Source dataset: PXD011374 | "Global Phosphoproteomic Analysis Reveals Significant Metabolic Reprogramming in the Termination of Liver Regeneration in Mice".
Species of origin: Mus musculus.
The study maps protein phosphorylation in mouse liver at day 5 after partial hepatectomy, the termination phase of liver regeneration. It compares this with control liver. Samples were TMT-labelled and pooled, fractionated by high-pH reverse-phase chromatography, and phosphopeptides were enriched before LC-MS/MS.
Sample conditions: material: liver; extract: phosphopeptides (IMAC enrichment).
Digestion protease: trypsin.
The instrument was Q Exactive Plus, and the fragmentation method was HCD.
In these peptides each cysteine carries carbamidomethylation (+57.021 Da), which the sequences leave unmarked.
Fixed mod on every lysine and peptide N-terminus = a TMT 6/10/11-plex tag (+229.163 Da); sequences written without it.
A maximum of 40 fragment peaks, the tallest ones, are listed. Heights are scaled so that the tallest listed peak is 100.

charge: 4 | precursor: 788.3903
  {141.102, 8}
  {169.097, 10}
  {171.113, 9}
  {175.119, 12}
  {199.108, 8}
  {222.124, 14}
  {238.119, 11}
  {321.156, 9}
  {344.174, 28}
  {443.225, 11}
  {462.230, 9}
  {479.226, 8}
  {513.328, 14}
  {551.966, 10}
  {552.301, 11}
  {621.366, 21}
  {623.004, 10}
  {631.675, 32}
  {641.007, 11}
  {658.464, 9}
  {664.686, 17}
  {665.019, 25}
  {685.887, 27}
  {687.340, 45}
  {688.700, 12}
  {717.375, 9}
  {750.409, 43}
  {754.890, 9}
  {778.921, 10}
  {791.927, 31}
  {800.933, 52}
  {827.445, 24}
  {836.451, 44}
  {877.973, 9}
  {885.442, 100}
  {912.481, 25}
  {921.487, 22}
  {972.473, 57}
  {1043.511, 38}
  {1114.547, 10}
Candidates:
1) AKPAAQSEEETATS(ph)PAASPTPQSAER, 50%
2) AKPAAQSEEET(ph)ATSPAASPTPQSAER, 35%
3) AKPAAQSEEETAT(ph)SPAASPTPQSAER, 15%
Too few site-determining ions to place the modification firmly.
Organism: Mus musculus; Neutral mass: 3149.532 Da
Assigned peaks (best match): {"int(PA-CO)": 141.102, "int(PA)": 169.097, "int(PT-CO)": 171.113, "y1": 175.119, "int(PT)": 199.108, "y6^2": 344.174, "y8^2": 443.225, "y4": 462.230, "b6^2": 513.328, "b8^2": 621.366, "b2": 658.464, "b9^2": 685.887, "y6": 687.340, "b10^2": 750.409, "b11-H2O^2": 791.927, "b11^2": 800.933, "b12-H2O^2": 827.445, "b12^2": 836.451, "b13-H2O^2": 877.973, "y8": 885.442, "b14-H3PO4^2": 921.487, "y9": 972.473, "y10": 1043.511, "y11": 1114.547}